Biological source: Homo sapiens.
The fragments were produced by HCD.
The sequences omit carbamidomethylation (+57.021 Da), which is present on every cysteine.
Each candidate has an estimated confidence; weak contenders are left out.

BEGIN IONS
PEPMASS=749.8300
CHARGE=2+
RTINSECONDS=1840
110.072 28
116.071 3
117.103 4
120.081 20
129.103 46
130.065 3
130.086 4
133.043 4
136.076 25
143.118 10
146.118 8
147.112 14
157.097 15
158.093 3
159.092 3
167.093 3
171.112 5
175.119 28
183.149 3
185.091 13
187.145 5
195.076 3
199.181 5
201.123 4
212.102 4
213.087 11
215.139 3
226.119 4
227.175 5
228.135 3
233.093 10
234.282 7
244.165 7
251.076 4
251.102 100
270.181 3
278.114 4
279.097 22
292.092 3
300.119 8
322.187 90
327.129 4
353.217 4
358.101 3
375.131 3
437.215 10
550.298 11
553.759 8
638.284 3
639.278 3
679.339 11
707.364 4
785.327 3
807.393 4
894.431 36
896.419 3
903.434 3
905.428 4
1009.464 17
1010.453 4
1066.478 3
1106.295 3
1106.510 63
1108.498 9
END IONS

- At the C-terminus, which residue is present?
  Residue: arginine (R).

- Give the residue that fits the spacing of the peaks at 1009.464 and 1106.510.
  Measured gap 97.046 versus residue mass 97.053: a match to proline (P).

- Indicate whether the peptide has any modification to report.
  No, none to report.

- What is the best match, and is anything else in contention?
  DYNPDSQELDFR 90%

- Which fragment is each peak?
  - imm(F), 120.081
- imm(Y), 136.076
- y1-NH3, 158.093
- y1, 175.119
- internal PD-CO, 185.091
- internal NP, 212.102
- internal PD, 213.087
- a2, 251.102
- internal YN, 278.114
- b2, 279.097
- internal PDS, 300.119
- y2, 322.187
- internal NPD, 327.129
- b3-H2O, 375.131
- y3, 437.215
- y4, 550.298
- y9²⁺, 553.759
- y5, 679.339
- y6, 807.393
- y7, 894.431
- y8, 1009.464
- y9, 1106.510

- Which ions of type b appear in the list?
  b2.